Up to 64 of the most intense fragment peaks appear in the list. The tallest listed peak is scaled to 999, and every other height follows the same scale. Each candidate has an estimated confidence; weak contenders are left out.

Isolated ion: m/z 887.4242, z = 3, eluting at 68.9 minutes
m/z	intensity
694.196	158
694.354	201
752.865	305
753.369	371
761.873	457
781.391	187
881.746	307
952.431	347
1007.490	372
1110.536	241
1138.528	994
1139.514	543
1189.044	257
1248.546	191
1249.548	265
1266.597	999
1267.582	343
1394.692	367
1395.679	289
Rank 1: GNLPNREPEMQKQWEEQDIYR
Match probability: 0.90
Could also be: nothing close
Modified residues: none
Elemental formula: C114H174N34O38S
Precursor mass error: +2.2 ppm
Matched intensity: 78%
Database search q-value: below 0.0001
Protein: Isoleucine--tRNA ligase (ileS, A0ABM5LW45)
Location: 18-38
Taxon: Bacillus atrophaeus
Neutral mass: 2659.251 Da
Residues whose order the peaks leave open: G1-E7, P8-E9, Q17-R21
Peak identities: 1266.60 b11, 1138.53 b10, 761.87 b13^2, 1007.49 b9, 753.37 b13-17^2, 1394.69 b12, 952.43 y7, 881.75 prec-17^3, 752.87 b13-18^2, 1249.55 b11-17, 1110.54 a10, 694.35 y5, 1248.55 y9-18, 781.39 b7

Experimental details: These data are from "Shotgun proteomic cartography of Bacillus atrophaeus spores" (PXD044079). Taxonomy: Bacillus atrophaeus ATCC 9372. Conditions of this sample: strain: ATCC 9372; material: spores; extract: SDS-PAGE single band, trypsin digest. The proteins underwent trypsin digestion. Data acquired on Q Exactive HF.